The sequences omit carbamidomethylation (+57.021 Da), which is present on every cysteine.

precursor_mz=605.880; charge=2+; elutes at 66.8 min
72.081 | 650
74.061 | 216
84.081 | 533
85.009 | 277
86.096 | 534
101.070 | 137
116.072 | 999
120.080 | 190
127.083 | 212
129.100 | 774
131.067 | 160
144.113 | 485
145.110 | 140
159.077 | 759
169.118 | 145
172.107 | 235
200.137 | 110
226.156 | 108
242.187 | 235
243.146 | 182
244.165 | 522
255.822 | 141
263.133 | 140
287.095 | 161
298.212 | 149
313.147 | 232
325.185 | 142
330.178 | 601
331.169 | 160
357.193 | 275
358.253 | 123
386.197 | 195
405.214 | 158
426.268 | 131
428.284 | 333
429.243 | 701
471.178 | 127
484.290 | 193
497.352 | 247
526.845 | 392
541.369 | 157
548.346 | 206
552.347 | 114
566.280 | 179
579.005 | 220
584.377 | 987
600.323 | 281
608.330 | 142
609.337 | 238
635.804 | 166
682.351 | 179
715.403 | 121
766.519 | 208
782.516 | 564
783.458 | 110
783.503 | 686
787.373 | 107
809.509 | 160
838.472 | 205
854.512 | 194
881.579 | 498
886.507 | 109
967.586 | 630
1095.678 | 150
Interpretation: SAK(carb)VGLALALKP
P(correct): 0.75
Alternative assignments: (carb)-SAKVGLALALKP (0.15)
Localization is not certain.
Protein match: Mitochondrial outer membrane protein porin of 34 kDa (L484_001516, W9QZM5) | Observed mass: 1209.745 Da
Explained peaks, taking the likeliest candidate: immonium V at 72.08; immonium K-NH3 at 84.08; immonium L/I at 86.10; y1 at 116.07; b2 at 159.08; y2-H2O at 226.16; internal-LK at 242.19; internal-AK(carb) at 243.15; y2 at 244.17; internal-LAL at 298.21; b3-NH3 at 313.15; b3 at 330.18; y4 at 428.28; b4 at 429.24; y10++ at 526.85; y5 at 541.37; b11++ at 548.35; y8 at 782.52; b8 at 783.46; b9 at 854.51; y9 at 881.58; b10 at 967.59; b11 at 1095.68

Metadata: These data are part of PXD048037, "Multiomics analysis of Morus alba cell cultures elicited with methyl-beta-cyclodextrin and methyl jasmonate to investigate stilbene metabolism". The sample was taken from Morus alba. Conditions of this sample: material: suspension culture cells; extract: total protein, phenol extraction, tryptic digest. Proteins were cut into peptides with trypsin. The mass spectrometer used was 6550 iFunnel Q-TOF LC/MS, with CID as the fragmentation method.